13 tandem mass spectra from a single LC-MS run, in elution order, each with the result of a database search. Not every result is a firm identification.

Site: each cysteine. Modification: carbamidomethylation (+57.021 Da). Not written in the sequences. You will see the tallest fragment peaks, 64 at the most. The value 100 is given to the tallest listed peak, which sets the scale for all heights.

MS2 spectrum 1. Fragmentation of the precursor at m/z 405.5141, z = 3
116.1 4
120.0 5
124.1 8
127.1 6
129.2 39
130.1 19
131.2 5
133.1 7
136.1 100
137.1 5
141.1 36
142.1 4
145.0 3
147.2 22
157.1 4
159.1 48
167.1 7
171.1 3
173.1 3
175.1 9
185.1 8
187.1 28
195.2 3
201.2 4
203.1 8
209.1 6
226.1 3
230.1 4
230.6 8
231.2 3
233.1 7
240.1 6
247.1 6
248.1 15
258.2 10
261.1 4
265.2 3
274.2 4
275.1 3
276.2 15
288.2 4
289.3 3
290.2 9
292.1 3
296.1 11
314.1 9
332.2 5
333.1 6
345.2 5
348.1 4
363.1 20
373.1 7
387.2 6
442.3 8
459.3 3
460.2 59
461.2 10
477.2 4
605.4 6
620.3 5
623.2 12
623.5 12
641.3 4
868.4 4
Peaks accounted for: 129.2 -> a2 or y1-H2O; 136.1 -> immonium Y; 147.2 -> y1; 157.1 -> b2; 230.1 -> y2-H2O; 248.1 -> y2; 345.2 -> y3-H2O; 363.1 -> y3; 620.3 -> y5
Candidate: VGDCYKEDTK
Reliability: 0.60
Also possible: n/a

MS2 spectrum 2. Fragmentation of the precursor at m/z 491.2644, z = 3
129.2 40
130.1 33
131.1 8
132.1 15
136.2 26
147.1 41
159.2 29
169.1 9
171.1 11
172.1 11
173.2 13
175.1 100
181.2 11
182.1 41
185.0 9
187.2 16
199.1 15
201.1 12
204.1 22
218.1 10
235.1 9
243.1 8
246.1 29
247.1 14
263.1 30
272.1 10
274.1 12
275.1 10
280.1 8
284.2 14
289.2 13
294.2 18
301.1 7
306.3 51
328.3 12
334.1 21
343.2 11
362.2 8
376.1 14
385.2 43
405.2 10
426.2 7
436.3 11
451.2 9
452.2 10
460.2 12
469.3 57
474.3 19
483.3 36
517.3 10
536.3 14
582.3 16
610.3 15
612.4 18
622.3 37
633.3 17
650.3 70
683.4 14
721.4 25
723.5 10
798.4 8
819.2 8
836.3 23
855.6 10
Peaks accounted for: none made
Candidate: no confident match

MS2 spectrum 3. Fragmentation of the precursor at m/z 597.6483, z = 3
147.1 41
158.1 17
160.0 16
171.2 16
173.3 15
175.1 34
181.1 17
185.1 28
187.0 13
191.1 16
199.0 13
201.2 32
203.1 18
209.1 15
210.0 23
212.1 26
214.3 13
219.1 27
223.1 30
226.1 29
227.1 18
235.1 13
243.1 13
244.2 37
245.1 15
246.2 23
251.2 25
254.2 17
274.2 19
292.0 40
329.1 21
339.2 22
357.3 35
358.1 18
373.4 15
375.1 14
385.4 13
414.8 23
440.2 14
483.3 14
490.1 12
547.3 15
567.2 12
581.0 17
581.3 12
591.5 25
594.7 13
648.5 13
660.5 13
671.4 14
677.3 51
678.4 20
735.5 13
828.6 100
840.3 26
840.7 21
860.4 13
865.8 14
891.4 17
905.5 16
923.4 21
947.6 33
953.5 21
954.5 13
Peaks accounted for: none made
Candidate: not identified

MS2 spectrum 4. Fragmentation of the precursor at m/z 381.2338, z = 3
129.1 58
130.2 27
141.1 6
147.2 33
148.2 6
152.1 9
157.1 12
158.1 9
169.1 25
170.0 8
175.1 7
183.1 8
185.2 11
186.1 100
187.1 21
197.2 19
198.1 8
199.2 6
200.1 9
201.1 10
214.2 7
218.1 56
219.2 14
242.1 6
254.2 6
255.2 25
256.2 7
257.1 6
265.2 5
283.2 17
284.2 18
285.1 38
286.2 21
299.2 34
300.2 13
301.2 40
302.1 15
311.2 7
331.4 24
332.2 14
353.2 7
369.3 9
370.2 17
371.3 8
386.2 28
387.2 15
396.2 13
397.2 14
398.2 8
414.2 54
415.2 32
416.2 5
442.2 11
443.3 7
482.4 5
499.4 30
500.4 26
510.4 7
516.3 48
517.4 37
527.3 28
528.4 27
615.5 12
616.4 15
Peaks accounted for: none made
Candidate: no reliable match

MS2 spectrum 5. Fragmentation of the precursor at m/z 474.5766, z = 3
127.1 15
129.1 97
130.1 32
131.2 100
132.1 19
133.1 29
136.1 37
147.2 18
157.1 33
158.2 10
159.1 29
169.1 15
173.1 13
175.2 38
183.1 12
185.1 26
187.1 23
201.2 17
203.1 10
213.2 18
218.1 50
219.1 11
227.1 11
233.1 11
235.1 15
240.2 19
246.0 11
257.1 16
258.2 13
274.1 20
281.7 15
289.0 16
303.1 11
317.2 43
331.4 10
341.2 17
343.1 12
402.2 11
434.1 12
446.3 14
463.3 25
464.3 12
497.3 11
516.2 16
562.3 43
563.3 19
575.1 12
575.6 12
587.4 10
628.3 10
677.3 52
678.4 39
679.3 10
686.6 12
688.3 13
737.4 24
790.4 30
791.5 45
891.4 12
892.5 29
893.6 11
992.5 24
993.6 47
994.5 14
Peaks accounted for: 129.1 -> y1-H2O; 147.2 -> y1; 157.1 -> a2; 185.1 -> b2; 235.1 -> b4^2+; 246.0 -> y2; 281.7 -> y6^2+; 303.1 -> y3; 341.2 -> b3; 516.2 -> b9^2+; 562.3 -> y6; 563.3 -> y6 M+1; 677.3 -> y7
Candidate: ALRKM[+15.9949]QDDGSGVK at M+1
Reliability: 0.90
Also possible: n/a
Explained intensity: 26%; Bond coverage: 9 of 12

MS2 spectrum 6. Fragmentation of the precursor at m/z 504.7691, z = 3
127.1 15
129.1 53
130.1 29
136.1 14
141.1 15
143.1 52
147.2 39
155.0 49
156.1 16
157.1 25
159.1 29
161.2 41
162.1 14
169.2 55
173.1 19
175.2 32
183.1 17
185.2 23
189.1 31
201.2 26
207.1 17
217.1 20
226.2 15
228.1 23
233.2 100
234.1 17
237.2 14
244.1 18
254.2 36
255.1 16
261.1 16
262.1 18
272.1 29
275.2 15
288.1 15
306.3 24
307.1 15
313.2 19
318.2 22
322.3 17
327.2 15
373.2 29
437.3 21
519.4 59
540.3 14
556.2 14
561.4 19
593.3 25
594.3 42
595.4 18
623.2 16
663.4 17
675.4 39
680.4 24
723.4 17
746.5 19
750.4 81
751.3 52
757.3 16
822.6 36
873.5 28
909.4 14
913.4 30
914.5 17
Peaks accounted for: none made
Candidate: none found

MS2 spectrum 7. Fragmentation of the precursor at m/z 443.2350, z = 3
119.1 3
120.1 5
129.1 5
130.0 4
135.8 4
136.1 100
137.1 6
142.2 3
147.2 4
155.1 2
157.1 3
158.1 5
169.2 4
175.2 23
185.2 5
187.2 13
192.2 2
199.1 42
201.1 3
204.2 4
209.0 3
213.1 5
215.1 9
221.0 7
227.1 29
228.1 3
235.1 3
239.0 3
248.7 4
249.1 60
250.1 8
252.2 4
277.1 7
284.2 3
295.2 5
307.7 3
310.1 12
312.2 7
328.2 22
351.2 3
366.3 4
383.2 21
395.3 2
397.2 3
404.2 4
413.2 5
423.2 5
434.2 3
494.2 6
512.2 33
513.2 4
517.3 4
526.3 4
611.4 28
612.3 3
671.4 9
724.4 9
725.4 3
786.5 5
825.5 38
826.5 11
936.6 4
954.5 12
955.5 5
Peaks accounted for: 136.1 -> immonium Y; 158.1 -> y1-NH3; 175.2 -> y1; 249.1 -> a2; 277.1 -> b2; 295.2 -> y2-NH3; 312.2 -> y2; 383.2 -> y3; 413.2 -> y7^2+; 494.2 -> y4-H2O; 512.2 -> y4; 513.2 -> y4 M+1; 526.3 -> y9^2+; 611.4 -> y5; 612.3 -> y5 M+1; 724.4 -> y6; 725.4 -> y6 M+1; 825.5 -> y7; 826.5 -> y7 M+1; 954.5 -> y8; 955.5 -> y8 M+1
Candidate: YIPETLVEAHR
Reliability: 0.99
Also possible: n/a
Explained intensity: 59%; Bond coverage: 9 of 10

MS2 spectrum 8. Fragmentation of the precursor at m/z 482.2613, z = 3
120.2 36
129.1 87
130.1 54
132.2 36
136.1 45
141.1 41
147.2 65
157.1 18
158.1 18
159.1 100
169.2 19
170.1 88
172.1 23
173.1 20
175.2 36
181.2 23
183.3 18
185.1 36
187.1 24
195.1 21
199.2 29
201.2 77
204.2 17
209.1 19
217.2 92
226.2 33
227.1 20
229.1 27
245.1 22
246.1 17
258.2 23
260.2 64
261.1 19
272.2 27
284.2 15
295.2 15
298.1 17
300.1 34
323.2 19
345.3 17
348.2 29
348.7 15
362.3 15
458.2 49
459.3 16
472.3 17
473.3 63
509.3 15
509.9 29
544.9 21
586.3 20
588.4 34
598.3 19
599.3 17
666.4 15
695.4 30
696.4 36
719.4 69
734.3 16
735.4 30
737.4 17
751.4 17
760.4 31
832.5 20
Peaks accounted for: 129.1 -> y1-H2O; 147.2 -> y1; 159.1 -> immonium W; 260.2 -> y2; 272.2 -> a2; 300.1 -> b2; 472.3 -> b4; 586.3 -> b5; 666.4 -> y11^2+
Candidate: IWATNKNEIDLK
Reliability: 0.85
Also possible: n/a
Explained intensity: 21%; Bond coverage: 6 of 11

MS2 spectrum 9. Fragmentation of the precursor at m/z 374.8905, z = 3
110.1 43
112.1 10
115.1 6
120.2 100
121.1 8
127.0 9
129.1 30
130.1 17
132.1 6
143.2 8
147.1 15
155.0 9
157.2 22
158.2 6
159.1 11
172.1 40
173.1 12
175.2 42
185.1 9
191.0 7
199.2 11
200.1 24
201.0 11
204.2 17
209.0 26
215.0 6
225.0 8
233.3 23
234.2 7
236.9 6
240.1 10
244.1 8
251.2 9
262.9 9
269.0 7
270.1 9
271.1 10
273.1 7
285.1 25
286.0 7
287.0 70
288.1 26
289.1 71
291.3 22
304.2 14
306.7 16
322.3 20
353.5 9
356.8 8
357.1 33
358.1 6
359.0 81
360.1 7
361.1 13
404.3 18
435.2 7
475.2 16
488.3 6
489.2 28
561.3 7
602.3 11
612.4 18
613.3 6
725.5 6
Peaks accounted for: 110.1 -> immonium H; 129.1 -> y1-H2O; 143.2 -> a2 or b3^2+; 147.1 -> y1; 204.2 -> y2; 273.1 -> y3-H2O; 285.1 -> b3; 291.3 -> y3; 306.7 -> y6^2+; 404.3 -> y4; 475.2 -> y5; 612.4 -> y6; 613.3 -> y6 M+1; 725.5 -> y7
Candidate: LGNLLHAISGK
Reliability: 0.99
Also possible: n/a
Explained intensity: 21%; Bond coverage: 8 of 10

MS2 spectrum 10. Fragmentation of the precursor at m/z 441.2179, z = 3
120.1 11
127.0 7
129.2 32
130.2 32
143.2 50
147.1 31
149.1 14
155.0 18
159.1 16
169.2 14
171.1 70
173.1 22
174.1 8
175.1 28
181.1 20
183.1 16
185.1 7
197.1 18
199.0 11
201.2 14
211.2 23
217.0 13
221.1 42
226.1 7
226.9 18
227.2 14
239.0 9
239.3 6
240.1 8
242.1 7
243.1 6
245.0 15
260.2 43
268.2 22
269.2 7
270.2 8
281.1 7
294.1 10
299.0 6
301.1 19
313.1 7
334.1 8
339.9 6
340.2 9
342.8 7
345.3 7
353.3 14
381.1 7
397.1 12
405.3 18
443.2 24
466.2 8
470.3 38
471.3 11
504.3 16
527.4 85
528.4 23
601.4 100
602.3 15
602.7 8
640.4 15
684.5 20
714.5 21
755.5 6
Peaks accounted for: none made
Candidate: unidentified

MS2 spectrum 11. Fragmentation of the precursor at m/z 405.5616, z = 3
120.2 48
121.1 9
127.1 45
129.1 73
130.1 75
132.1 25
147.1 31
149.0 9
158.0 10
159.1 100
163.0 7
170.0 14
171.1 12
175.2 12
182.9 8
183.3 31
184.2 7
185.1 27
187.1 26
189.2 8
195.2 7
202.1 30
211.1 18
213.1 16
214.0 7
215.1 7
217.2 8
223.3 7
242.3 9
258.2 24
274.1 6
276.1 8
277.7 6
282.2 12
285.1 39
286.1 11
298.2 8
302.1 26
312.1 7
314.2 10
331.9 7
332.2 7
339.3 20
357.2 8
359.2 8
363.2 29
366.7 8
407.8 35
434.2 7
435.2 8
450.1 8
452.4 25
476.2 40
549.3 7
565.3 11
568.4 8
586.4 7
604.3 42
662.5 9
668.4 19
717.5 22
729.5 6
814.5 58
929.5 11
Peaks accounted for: 129.1 -> y1-H2O; 147.1 -> y1; 159.1 -> immonium W; 202.1 -> y5^3+; 258.2 -> a2 or y2-H2O; 276.1 -> y2; 359.2 -> y6^2+; 363.2 -> y3; 407.8 -> y7^2+; 476.2 -> y4; 549.3 -> y9-H2O^2+; 586.4 -> y5-H2O; 604.3 -> y5; 717.5 -> y6; 814.5 -> y7; 929.5 -> y8
Candidate: VWDPLKLSEK
Reliability: 0.99
Also possible: n/a
Explained intensity: 42%; Bond coverage: 8 of 9

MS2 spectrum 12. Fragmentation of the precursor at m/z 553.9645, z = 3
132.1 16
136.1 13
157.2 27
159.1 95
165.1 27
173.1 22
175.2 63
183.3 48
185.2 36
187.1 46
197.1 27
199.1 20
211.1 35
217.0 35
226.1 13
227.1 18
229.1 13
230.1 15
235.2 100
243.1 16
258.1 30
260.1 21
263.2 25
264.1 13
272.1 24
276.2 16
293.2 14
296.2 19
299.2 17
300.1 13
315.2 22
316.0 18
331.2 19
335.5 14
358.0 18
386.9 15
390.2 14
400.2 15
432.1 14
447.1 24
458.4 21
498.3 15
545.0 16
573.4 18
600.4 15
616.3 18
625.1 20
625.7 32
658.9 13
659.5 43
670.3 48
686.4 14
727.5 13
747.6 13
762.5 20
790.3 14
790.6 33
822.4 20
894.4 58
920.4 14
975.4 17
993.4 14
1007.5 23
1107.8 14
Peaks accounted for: 136.1 -> immonium Y; 157.2 -> y1-H2O; 175.2 -> y1; 458.4 -> y4; 573.4 -> y5; 659.5 -> b5; 670.3 -> y6; 762.5 -> a6; 790.6 -> b6
Candidate: RPLYEMVTPDGLLR
Reliability: 0.85
Also possible: n/a
Explained intensity: 18%; Bond coverage: 6 of 13

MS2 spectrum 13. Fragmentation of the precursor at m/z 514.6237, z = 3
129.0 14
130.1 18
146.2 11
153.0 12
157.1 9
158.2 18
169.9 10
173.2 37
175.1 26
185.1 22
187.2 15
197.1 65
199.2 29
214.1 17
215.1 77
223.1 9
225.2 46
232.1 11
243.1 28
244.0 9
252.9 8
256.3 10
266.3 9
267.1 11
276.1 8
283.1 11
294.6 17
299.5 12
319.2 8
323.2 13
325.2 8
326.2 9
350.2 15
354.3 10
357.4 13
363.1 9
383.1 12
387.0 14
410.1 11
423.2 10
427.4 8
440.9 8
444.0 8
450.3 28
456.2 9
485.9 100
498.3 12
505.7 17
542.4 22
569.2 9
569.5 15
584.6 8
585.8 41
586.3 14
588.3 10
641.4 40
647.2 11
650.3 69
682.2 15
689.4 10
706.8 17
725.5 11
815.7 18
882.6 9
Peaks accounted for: 175.1 -> y1; 215.1 -> a2; 225.2 -> b2-H2O; 243.1 -> b2; 450.3 -> y8^2+; 485.9 -> y9^2+; 498.3 -> y4-NH3; 542.4 -> y10^2+; 585.8 -> y11^2+; 586.3 -> y5; 641.4 -> y12-H2O^2+; 650.3 -> y12^2+; 706.8 -> y13^2+
Candidate: ELESLAAELAALRR
Reliability: 0.99
Also possible: n/a
Explained intensity: 43%; Bond coverage: 8 of 13

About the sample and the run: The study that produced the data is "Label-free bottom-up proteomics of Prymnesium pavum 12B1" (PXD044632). Species of origin: Prymnesium parvum. Sample details: strain: 12B1; material: lyophilized cell pellet; extract: tryptic peptides (urea/SDS lysate). The enzyme used for digestion was trypsin. Mass spectrometer Orbitrap Fusion, fragmentation HCD. MS2 resolution: low (0.5 m/z tolerance).